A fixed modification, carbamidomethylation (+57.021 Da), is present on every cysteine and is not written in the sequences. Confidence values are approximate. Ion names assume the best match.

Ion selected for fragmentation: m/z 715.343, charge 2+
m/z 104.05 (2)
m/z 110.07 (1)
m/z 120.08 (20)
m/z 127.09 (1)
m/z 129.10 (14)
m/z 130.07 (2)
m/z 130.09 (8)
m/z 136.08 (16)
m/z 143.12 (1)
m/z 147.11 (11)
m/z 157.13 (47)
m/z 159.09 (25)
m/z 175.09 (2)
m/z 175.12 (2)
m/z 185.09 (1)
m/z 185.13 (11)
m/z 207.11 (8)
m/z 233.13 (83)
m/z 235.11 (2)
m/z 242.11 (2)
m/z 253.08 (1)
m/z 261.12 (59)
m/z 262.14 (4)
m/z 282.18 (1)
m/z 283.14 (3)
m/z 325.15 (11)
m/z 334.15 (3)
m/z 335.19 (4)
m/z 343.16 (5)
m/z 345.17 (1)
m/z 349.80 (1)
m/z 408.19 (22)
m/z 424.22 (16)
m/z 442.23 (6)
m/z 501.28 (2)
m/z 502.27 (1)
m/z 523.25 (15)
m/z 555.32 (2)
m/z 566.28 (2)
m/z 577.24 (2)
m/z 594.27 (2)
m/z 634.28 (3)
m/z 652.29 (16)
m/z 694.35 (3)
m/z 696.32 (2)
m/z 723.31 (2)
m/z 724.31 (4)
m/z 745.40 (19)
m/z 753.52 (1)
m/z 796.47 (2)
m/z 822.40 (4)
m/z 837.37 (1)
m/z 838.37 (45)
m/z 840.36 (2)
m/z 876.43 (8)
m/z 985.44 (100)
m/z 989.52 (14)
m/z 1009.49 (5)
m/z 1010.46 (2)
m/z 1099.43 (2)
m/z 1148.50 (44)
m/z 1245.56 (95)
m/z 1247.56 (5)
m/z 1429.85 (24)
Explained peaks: 985.44 = y(7), 1245.56 = y(9), 233.13 = int PY-CO, 261.12 = int PY, 157.13 = a(2), 838.37 = y(6), 1148.50 = y(8), 159.09 = imm W, 408.19 = int PYF, 120.08 = imm F, 652.29 = y(5), 136.08 = imm Y, 523.25 = y(4), 129.10 = y(1)-H2O, 185.13 = b(2), 147.11 = y(1), 130.09 = y(1)-NH3, 262.14 = y(2), 634.28 = y(5)-H2O, 334.15 = int FW, 577.24 = int FWEN, 282.18 = b(3)
Suggested sequence: AIPYFWENFDK, probability 99%
Modifications: none; Chemical formula: C71H92N14O18; Calculated mass: 1428.6714 Da; Intensity explained: 78%; Cleavages seen: 8 of 10; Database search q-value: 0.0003; Organism: Nematostella vectensis; Neutral mass: 1428.671 Da; Order taken from the database: A1-I2, N8-F9

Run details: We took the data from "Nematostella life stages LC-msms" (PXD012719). The sample originates from Nematostella vectensis. Digest: trypsin. The peptides were measured on Q Exactive. Note that fragments of known charge are reported as if singly charged.